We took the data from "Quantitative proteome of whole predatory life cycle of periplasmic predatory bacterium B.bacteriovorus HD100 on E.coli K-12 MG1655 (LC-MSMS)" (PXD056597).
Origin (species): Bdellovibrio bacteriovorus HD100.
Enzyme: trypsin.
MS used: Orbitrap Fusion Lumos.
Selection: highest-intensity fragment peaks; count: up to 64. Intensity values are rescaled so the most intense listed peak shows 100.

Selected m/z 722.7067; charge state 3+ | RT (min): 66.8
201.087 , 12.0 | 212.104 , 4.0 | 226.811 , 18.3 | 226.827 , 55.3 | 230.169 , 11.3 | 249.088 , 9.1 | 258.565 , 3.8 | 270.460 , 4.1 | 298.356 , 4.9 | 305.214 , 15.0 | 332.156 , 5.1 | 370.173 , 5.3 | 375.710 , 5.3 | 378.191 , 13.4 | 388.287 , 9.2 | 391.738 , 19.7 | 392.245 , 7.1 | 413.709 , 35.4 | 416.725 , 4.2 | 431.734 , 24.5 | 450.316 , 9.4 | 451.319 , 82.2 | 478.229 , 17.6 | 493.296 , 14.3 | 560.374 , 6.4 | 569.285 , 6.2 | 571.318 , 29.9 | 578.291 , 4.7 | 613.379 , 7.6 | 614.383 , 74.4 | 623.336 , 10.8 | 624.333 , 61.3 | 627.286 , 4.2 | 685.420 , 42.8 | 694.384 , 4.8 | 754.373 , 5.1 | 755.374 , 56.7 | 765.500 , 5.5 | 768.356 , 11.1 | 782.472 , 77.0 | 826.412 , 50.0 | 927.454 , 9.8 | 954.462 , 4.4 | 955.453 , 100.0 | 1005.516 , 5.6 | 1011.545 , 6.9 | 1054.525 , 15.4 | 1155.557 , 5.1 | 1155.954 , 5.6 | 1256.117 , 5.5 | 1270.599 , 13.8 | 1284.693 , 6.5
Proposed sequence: (tmtpro)-STMMAEVTDNPAYK(tmtpro) 99%
Modified residues: a TMTpro tag on the N-terminus and a TMTpro tag on K14 | Elemental formula: C81[13C]14H154N18[15N]4O30S2 | Error: -0.5 ppm | Bonds covered: 13 of 13 | Order taken from the database: none
Ions assigned: 451.319: y1, 614.383: y2, 685.420: y3, 782.472: y4, 391.738: y4^2, 1011.545: y6, 392.245: b1, 493.296: b2, 624.333: b3, 755.374: b4, 826.412: b5, 955.453: b6, 1054.525: b7, 1155.557: b8, 1270.599: b9, 927.454: a6, 201.087: int(AE), 212.104: int(NP), 305.214: cleaved tag